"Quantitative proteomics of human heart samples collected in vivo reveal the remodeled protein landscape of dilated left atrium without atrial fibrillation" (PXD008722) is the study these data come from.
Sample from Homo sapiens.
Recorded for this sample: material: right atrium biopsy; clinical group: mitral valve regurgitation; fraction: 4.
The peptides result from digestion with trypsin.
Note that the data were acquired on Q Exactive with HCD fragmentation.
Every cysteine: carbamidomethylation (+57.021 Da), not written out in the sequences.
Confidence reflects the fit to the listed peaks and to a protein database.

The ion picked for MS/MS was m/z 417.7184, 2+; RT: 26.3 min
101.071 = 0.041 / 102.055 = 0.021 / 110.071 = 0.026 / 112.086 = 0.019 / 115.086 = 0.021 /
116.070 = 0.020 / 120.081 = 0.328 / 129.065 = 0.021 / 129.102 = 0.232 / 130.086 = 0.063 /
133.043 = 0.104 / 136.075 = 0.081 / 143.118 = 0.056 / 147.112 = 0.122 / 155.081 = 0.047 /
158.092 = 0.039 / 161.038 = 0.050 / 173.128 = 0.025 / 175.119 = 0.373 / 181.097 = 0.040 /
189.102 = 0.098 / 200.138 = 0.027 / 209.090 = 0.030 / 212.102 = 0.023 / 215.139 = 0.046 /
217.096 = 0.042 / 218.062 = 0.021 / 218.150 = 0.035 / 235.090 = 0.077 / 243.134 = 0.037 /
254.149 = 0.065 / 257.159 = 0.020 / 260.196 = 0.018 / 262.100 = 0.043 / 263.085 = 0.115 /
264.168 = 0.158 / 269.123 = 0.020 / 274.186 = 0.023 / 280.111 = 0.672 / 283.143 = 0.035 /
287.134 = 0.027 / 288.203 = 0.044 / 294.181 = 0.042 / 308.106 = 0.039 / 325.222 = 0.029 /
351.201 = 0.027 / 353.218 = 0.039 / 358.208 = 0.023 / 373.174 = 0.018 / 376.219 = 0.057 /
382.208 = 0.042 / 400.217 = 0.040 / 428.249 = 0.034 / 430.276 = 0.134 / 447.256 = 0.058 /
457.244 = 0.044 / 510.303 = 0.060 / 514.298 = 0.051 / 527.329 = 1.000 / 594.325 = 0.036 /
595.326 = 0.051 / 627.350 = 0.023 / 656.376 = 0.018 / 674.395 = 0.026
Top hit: CFPGVVR
Probability correct: 0.99
Mods: only the fixed ones
Cleavages seen: 5 of 6
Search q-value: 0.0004
From protein: 4'-phosphopantetheine phosphatase (PANK4, Q9NVE7)
Protein's organism: Homo sapiens
Neutral mass: 833.422 Da
Peaks accounted for: 527.329 is y5, 280.111 is a2, 175.119 is y1, 120.081 is Imm-F, 264.168 is y5++, 430.276 is y4, 133.043 is a1, 254.149 is internal-PGV, 510.303 is y5-NH3, 155.081 is internal-PG, 353.218 is internal-PGVV, 308.106 is b2, 158.092 is y1-NH3, 674.395 is y6, 274.186 is y2, 257.159 is y2-NH3, 112.086 is Imm-R-NH3